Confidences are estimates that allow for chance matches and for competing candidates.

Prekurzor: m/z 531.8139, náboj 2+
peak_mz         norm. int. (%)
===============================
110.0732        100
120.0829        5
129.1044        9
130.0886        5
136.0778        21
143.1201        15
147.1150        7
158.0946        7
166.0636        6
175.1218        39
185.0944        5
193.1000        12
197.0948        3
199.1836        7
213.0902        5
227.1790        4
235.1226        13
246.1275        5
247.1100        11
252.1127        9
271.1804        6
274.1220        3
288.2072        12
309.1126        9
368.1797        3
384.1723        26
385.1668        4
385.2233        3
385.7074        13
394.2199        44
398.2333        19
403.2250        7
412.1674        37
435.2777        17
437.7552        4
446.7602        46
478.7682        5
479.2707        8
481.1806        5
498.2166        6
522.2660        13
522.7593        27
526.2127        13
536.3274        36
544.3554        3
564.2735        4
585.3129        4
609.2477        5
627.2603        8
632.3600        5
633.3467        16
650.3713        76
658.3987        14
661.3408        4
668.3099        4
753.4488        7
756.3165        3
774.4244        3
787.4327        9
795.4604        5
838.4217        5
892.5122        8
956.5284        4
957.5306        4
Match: GIPHNVLNAK
Confidence in the match: high, 98%
Modified residues: none; Elemental formula: C47H79N15O13; Matched intensity: 27%; Observed mass: 1061.613 Da; Stretches of unproven order: G1-I2, V6-A9
What each peak is:
- imm. H, 110.0732
- y1-18, 129.1044
- y1-17, 130.0886
- a2, 143.1201
- y1, 147.1150
- y7^2+, 398.2333
- y8^2+, 446.7602
- y5, 544.3554
- y6, 658.3987
- y7, 795.4604
- y8, 892.5122

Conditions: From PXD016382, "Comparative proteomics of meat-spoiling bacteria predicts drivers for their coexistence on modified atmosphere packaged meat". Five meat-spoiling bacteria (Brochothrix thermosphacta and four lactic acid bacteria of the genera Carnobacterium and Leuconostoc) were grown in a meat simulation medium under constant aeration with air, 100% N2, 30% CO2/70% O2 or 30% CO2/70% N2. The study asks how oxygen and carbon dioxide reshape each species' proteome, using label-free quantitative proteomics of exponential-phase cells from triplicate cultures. Sample conditions: material: bacterial cells; medium: meat simulation medium; time: exponential growth phase. The digestion used trypsin. Data were collected with HCD fragmentation on Q Exactive HF-X.